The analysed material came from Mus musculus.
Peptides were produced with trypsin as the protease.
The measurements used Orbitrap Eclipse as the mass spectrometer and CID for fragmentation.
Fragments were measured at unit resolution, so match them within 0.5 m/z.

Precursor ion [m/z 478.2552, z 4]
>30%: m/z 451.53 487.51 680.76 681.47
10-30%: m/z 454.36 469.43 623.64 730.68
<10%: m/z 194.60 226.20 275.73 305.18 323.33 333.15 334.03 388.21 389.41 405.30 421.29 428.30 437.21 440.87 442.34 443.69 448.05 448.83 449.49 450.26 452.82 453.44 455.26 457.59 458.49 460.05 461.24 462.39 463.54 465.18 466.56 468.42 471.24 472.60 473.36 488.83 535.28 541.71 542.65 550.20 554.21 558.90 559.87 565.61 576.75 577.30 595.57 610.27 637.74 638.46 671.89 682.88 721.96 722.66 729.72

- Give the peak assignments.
  451.53 y1 | 226.20 y1 2+ | 275.73 y2 2+ | 443.69 b5 2+ | 558.90 b7 2+ | 623.64 b8 2+ | 680.76 b9 2+ | 730.68 b10 2+

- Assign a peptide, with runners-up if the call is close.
  [+304.2071]-DDTLHETEDVK[+304.2071]
Estimated confidence: 0.99

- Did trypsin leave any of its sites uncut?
  The peptide contains none.

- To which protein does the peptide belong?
  Cytochrome b-c1 complex subunit 7 (Uqcrb, Q9D855), residues 35 to 45.

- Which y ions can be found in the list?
  y1 and y2.